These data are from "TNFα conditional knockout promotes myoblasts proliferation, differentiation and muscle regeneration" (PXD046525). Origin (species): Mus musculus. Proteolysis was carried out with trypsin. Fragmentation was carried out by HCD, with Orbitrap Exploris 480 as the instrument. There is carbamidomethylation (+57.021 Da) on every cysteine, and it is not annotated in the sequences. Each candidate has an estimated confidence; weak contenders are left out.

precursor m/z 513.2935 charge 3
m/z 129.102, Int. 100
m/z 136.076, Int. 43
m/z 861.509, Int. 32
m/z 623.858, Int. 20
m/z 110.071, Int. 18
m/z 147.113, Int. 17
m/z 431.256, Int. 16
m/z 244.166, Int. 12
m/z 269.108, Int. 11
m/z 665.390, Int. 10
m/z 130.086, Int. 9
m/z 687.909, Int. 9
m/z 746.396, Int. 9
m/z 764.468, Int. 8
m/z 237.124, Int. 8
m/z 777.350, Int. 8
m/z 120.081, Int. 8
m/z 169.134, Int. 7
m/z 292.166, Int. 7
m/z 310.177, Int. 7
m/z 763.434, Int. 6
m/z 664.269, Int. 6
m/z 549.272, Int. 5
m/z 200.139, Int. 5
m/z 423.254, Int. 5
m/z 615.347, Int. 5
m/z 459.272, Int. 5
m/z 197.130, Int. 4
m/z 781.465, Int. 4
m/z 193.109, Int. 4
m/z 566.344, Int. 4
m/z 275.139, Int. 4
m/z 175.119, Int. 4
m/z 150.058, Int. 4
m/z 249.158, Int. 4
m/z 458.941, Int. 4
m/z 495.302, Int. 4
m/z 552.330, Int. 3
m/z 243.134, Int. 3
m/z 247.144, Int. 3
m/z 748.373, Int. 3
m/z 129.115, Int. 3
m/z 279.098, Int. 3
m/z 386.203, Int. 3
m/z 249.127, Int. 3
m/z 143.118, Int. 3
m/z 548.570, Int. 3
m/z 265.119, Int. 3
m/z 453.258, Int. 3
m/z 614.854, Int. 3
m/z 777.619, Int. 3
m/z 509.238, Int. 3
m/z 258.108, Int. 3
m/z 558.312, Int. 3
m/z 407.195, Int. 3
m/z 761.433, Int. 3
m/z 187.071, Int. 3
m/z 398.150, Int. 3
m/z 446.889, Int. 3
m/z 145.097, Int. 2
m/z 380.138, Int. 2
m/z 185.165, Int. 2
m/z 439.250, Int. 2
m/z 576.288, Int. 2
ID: YKDAAKPVIELYK [secure]
Theoretical neutral mass: 1536.8552 Da
Share of listed intensity explained: 68%
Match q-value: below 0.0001
Taxon: Mus musculus
Ion assignments: y1 = 147.113, y2 = 310.177, y3 = 423.254, y5 = 665.390, y6 = 764.468, y7 = 861.509, y7^2 = 431.256, y8^2 = 495.302, y10^2 = 566.344, y11^2 = 623.858, y12^2 = 687.909, y12^3 = 458.941, b2 = 292.166, b3 = 407.195, b5 = 549.272, b5^2 = 275.139, b10^2 = 558.312, b11^2 = 614.854, y1-H2O = 129.102, y1-NH3 = 130.086, y11-NH3^2 = 615.347, int PV-CO = 169.134, int DA = 187.071, int PV = 197.130, int AK = 200.139, int IE = 243.134, int DAA = 258.108, int KDAA = 386.203, imm. Y = 136.076, y12^3 M+1 = 459.272